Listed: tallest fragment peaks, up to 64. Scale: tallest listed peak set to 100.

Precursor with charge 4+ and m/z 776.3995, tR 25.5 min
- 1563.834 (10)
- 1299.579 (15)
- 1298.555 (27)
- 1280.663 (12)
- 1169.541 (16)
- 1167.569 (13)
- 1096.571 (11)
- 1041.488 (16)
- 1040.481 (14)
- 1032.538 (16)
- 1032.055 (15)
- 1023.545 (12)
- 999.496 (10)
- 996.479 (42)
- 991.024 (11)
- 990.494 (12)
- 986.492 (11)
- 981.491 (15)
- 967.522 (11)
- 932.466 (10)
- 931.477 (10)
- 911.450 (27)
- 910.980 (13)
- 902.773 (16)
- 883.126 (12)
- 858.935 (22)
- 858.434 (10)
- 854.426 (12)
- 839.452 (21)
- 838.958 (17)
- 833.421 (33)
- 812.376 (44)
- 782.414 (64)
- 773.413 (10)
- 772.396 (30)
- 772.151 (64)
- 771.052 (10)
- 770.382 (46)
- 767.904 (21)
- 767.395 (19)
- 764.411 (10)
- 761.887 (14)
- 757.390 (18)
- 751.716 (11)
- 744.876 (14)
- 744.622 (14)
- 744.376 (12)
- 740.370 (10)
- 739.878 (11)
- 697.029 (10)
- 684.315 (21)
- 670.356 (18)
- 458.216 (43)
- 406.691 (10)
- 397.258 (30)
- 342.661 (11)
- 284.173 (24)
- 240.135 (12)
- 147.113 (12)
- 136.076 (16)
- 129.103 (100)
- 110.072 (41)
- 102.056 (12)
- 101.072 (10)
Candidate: RWDPEQVEEEKIPALGTKYYSADIHK
Assignment confidence: near certain
Chemical formula: C140H212N36O44 | Calculated monoisotopic mass: 3101.5458 Da | Mass error: +7.4 ppm | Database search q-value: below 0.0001 | Source protein: Polyamine aminopropyltransferase (speE, A0A8S0W6K7) | Species: Acididesulfobacillus acetoxydans
Labelled peaks:
- 101.072: imm Q
- 102.056: imm E
- 110.072: imm H
- 129.103: y1-H2O
- 136.076: imm Y
- 147.113: y1
- 284.173: y2
- 342.661: b5++
- 397.258: y3
- 406.691: b6++
- 458.216: b3
- 670.356: y6
- 684.315: b5
- 757.390: b19+++
- 764.411: y20+++
- 770.382: b12++
- 772.151: precursor-NH3++++
- 772.396: precursor-NH3++++ iso1
- 773.413: y14-H2O++
- 782.414: y14++
- 812.376: b6
- 833.421: y7
- 838.958: y15++
- 854.426: b14++
- 902.773: b23+++
- 910.980: b15++
- 911.450: b7
- 967.522: y17++
- 981.491: b17-NH3++
- 996.479: y8
- 1023.545: y18-NH3++
- 1032.055: y18++
- 1040.481: b8
- 1041.488: b8 iso1
- 1096.571: y19++
- 1169.541: b9
- 1298.555: b10
- 1563.834: y14

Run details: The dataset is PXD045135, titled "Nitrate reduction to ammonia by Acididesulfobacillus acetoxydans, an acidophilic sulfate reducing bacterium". Sample origin: Acididesulfobacillus acetoxydans. The sample: strain: DSM 29876; material: cells; medium: anoxic basal medium with glycerol and yeast extract; time: mid-exponential phase; treatment: sulfate as electron acceptor (20 mM sulfate). The digestion used trypsin. Which instrument and fragmentation? Orbitrap Exploris 480 and HCD.